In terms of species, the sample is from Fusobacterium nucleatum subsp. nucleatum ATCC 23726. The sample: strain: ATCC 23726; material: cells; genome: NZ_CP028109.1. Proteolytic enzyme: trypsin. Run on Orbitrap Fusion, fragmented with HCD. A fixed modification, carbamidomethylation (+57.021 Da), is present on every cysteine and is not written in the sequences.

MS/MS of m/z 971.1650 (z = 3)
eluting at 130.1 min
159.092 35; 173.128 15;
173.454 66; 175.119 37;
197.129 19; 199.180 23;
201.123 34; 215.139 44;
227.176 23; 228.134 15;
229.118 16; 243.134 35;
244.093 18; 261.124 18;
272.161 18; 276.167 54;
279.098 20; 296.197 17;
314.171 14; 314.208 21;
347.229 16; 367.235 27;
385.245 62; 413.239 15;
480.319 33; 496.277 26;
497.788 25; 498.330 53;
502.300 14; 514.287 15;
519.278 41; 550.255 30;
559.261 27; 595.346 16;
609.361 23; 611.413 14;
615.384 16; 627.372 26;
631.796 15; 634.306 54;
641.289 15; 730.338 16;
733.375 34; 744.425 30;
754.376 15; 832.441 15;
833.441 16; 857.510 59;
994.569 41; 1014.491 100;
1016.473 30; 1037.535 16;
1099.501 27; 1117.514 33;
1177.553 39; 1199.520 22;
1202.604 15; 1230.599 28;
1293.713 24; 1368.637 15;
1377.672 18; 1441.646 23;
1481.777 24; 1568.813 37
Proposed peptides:
1. VRTDEETGQTIISGMGELHLEIIVDR (99%)
Mods: none
Molecular formula: C123H207N35O44S
Theoretical neutral mass: 2910.4757 Da
Share of listed intensity explained: 32%
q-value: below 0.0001
Species: Fusobacterium nucleatum
Residues whose order the peaks leave open: V1-E6, T7-Q9, G14-M15, G16-L18, I23-D25
Labelled peaks:
159.092 35 ?; 173.128 15 ?;
173.454 66 ?; 175.119 37 y1;
197.129 19 ?; 199.180 23 ?;
201.123 34 ?; 215.139 44 ?;
227.176 23 ?; 228.134 15 ?;
229.118 16 ?; 243.134 35 ?;
244.093 18 ?; 261.124 18 ?;
272.161 18 ?; 276.167 54 ?;
279.098 20 ?; 296.197 17 int(IIS-H2O);
314.171 14 ?; 314.208 21 int(IIS);
347.229 16 ?; 367.235 27 ?;
385.245 62 ?; 413.239 15 ?;
480.319 33 ?; 496.277 26 ?;
497.788 25 y8++; 498.330 53 ?;
502.300 14 y4; 514.287 15 ?;
519.278 41 ?; 550.255 30 b10-H2O++;
559.261 27 b10++; 595.346 16 ?;
609.361 23 ?; 611.413 14 ?;
615.384 16 y5; 627.372 26 ?;
631.796 15 ?; 634.306 54 ?;
641.289 15 ?; 730.338 16 b6;
733.375 34 ?; 744.425 30 y6;
754.376 15 ?; 832.441 15 y15-H2O++;
833.441 16 ?; 857.510 59 y7;
994.569 41 y8; 1014.491 100 ?;
1016.473 30 b9; 1037.535 16 ?;
1099.501 27 b10-H2O; 1117.514 33 b10;
1177.553 39 ?; 1199.520 22 ?;
1202.604 15 a11; 1230.599 28 b11;
1293.713 24 y11; 1368.637 15 ?;
1377.672 18 ?; 1441.646 23 ?;
1481.777 24 y13; 1568.813 37 y14